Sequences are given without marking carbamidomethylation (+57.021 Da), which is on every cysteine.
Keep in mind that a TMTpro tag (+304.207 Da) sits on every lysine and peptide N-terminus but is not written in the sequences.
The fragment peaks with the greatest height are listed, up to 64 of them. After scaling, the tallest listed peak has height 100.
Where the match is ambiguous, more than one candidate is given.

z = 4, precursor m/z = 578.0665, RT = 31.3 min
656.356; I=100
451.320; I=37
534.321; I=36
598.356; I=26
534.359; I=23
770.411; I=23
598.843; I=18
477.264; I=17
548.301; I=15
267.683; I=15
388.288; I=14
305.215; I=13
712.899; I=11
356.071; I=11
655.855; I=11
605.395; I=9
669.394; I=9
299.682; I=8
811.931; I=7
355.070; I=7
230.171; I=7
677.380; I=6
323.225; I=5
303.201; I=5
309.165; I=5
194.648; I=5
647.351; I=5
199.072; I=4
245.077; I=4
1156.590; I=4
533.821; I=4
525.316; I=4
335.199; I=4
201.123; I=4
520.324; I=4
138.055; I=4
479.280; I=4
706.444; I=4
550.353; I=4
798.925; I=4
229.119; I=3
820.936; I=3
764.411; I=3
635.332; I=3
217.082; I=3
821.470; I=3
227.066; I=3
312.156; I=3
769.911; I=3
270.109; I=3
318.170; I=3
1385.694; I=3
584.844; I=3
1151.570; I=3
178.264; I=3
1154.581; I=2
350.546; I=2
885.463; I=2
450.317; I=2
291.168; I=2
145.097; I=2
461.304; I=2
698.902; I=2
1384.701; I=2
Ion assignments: y1 451.320 | y2 598.356 | y2^2+ 299.682 | y3 669.394 | y3^2+ 335.199 | y5 885.463 | b2 477.264 | b3 548.301 | b4 635.332 | b5^2+ 534.321 | b6^2+ 598.843 | b7^2+ 656.356 | b8^2+ 712.899 | b9^2+ 770.411 | b10^2+ 820.936 | y2-CH4SO 534.359 | y2-CH4SO^2+ 267.683 | y2-NH3^2+ 291.168 | y3-CH4SO 605.395 | y3-CH4SO^2+ 303.201 | y4-CH4SO 706.444 | y5-CH4SO 821.470 | b5-H2O^2+ 525.316 | b7-H2O^2+ 647.351 | b10-H2O^2+ 811.931 | internal DT-H2O 199.072 | internal DI-CO 201.123 | internal DT 217.082 | internal ED-H2O 227.066 | internal DI 229.119 | internal ED 245.077 | internal KED 677.380 | internal SKED 764.411 | intact tag 305.215
Likeliest peptide: GDASKEDIDTAM(ox)K
Probability correct: 0.99
Competing matches: none
Modified residues: oxidation on M12
Elemental formula: C79[13C]21H168N18[15N]6O34S
Intensity explained: 77%
Backbone bonds with an ion: 11 of 12
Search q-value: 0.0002
From protein: Hydroxyacyl-coenzyme A dehydrogenase, mitochondrial (Hadh, Q61425)
Organism: Mus musculus
Neutral mass: 2308.237 Da
Order taken from the database: G1-D2

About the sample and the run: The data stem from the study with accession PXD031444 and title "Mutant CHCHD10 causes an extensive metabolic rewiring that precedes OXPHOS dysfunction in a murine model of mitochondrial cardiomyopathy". This sample is of Mus musculus origin. Recorded for this sample: material: heart. Proteolysis: trypsin. For these measurements the instrument was Orbitrap Fusion Lumos and fragmentation was done by HCD.